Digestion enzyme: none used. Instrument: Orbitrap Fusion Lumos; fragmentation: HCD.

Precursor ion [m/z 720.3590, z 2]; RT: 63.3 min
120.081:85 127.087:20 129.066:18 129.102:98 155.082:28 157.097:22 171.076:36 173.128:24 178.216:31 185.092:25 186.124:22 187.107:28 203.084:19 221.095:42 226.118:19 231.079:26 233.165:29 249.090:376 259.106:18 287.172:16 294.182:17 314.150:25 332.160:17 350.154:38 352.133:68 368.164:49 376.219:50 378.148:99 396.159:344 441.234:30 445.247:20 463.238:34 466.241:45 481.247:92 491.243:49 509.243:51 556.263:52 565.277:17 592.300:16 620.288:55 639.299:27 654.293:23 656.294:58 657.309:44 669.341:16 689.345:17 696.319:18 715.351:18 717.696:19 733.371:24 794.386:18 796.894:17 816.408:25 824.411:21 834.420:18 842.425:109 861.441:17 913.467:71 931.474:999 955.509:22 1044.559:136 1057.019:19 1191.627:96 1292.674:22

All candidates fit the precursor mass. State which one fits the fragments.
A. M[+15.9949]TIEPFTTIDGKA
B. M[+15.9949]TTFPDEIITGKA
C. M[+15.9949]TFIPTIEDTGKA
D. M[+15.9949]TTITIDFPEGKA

Answer: C
Tally of matched b and y ions: 3 for A, 4 for B, 13 for C and 3 for D.

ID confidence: very strong, 99%
Peak assignments: 931.47 -> y9; 249.09 -> b2; 396.16 -> b3; 1044.56 -> y10; 378.15 -> b3-H2O; 1191.63 -> y11; 481.25 -> a4; 120.08 -> immonium F; 913.47 -> y9-H2O; 620.29 -> y6; 556.26 -> PTIED internal; 509.24 -> b4; 376.22 -> y4; 491.24 -> y5; 368.16 -> a3; 466.24 -> y9(2+); 657.31 -> PTIEDT internal; 221.10 -> a2; 441.23 -> PTIE internal; 231.08 -> b2-H2O; 185.09 -> b2-CH4SO; 816.41 -> y8-H2O; 733.37 -> y7; 1292.67 -> y12; 186.12 -> GK internal; 445.25 -> b4-CH4SO; 834.42 -> y8; 332.16 -> b3-CH4SO; 287.17 -> TGK internal